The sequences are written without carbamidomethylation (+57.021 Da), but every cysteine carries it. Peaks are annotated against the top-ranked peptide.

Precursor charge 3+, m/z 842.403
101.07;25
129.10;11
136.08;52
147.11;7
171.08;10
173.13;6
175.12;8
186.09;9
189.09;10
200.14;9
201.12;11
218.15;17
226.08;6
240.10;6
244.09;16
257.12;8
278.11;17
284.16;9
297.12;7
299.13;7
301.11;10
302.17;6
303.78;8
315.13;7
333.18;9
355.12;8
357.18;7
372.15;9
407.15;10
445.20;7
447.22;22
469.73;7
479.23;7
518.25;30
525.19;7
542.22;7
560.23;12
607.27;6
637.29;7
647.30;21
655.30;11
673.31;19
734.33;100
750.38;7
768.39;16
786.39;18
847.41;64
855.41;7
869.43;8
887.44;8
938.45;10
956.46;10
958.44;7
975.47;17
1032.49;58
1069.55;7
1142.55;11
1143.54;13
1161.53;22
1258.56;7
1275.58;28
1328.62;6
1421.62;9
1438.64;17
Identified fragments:
y7: 734.33
y8: 847.41
y10: 1032.49
Imm-Y: 136.08
y5: 518.25
y12: 1275.58
Imm-Q: 101.07
y4: 447.22
y11: 1161.53
y6: 647.30
b6: 673.31
b7: 786.39
y9: 975.47
internal-YN: 278.11
y13: 1438.64
y2: 218.15
internal-QD: 244.09
b7-H2O: 768.39
b5: 560.23
y1-H2O: 129.10
b6-H2O: 655.30
y2-NH3: 201.12
b2: 189.09
b9-H2O: 956.46
internal-YNE: 407.15
b2-H2O: 171.08
internal-NEG: 301.11
y2-H2O: 200.14
y3: 333.18
y13-NH3: 1421.62
internal-GQ: 186.09
internal-LTS-H2O: 284.16
internal-QQD: 372.15
b8-H2O: 869.43
internal-QQ: 257.12
b8: 887.44
y1: 147.11
internal-QDL: 357.18
b10-H2O: 1069.55
y9-H2O(2+): 479.23
y9-NH3: 958.44
internal-EGQ-H2O: 297.12
internal-EGQ: 315.13
b3-H2O: 299.13
b5-H2O: 542.22
b4: 445.20
y12-NH3: 1258.56
internal-LTS: 302.17
Putative peptide: STQQDLLTSIYNEGQISEANDAK
Probability correct: 99%
Modified residues: none | Monoisotopic mass: 2524.1929 Da | Intensity explained: 87% | Bond coverage: 19 of 22 | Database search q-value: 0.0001 | Observed mass: 2524.187 Da | Order taken from the database: S1-T2, S9-I10

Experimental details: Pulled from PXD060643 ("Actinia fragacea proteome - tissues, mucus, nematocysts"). The sample was sourced from Actinia fragacea. The sample: material: nematocysts; extract: SDT buffer protein extract, trypsin digest. Protease for the digest: trypsin. Data acquired on Q Exactive HF.